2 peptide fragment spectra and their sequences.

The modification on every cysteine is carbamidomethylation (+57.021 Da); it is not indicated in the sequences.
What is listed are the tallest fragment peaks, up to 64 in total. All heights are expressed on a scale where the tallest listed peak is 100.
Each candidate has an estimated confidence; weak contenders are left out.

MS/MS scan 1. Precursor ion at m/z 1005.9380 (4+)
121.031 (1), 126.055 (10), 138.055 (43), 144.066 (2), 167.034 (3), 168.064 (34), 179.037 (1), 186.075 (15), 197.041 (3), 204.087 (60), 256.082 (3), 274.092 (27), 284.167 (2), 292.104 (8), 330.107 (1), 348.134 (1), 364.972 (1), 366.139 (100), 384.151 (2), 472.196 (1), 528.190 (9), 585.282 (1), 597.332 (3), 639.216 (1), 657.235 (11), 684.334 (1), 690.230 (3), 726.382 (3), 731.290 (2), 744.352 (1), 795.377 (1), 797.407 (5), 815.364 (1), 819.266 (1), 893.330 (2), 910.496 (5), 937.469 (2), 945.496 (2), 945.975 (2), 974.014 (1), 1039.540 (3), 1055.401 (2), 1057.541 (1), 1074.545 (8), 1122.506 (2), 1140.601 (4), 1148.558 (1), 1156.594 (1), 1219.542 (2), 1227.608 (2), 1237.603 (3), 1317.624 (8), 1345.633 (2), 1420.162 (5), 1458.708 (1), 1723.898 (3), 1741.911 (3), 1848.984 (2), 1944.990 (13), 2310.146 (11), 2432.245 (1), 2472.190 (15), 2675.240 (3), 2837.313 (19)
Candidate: GLGFN[Glycan:HexNAc5Hex6NeuAc1]LTELAEAEIHK [0.90]
Order not fixed by the main ion series: G1-L6, A12-I14, H15-K16
Ions assigned: y2+ +HK 284.17, y5+ +AEI 597.33, y6+ +E 726.38, y7+ +A 797.41, y8+ +L 910.50, y9+ +E 1039.54, y10+ +T 1140.60, b9+ 945.50, HexNAc fragment 138.06, HexNAc fragment 144.07, HexNAc-2H2O 168.06, HexNAc-H2O 186.08, HexNAc 204.09, NeuAc-H2O 274.09, NeuAc 292.10, HexHexNAc 366.14, Hex2HexNAc 528.19, HexHexNAcNeuAc 657.24, Y2++ 1074.55, Y5++ 1317.62, Y0+ 1741.91, Y1+ 1944.99, Y3+ 2310.15, Y4+ 2472.19

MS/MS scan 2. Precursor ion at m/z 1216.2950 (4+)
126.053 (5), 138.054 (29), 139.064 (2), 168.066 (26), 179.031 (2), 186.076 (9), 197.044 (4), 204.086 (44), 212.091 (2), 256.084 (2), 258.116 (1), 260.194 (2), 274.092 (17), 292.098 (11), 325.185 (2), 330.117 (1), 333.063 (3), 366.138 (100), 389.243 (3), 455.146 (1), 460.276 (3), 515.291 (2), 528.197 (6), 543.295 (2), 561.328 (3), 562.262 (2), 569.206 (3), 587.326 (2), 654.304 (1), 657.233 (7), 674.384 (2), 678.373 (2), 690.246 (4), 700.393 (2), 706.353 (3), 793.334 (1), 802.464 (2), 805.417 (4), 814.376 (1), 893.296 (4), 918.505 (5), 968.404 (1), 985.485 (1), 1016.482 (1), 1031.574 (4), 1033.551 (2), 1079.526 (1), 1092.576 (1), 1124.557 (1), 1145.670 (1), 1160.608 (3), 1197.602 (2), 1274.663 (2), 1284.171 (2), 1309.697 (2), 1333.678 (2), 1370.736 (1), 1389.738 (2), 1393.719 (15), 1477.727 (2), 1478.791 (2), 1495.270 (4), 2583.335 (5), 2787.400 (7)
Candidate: FAPNIYVLDYLNETQQLTAELK plus an N-glycan near 2279 Da; its composition is open [0.90]
Ions assigned: y2+ +LK 260.19, y3+ +E 389.24, y4+ +A 460.28, y5+ +T 561.33, y7+ +QL 802.46, y9+ +TQ 1031.57, y10+ +E 1160.61, y11+ +N 1274.66, b5+ 543.30, b6+ +Y 706.35, b7+ +V 805.42, b8+ +L 918.51, b9+ +D 1033.55, b11+ +YL 1309.70, y12-NH3+ 1370.74, HexNAc fragment 138.05, HexNAc-2H2O 168.07, HexNAc-H2O 186.08, HexNAc 204.09, NeuAc-H2O 274.09, NeuAc 292.10, HexHexNAc 366.14, Hex2HexNAc 528.20, HexHexNAcNeuAc 657.23, Y1++ 1393.72, Y2++ 1495.27, Y0+ 2583.34, int. PNI 325.19

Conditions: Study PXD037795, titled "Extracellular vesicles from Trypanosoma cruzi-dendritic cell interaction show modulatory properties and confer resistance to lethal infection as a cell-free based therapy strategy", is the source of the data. The specimen is from Trypanosoma cruzi. The sample was digested using trypsin. These spectra were measured on TripleTOF 5600.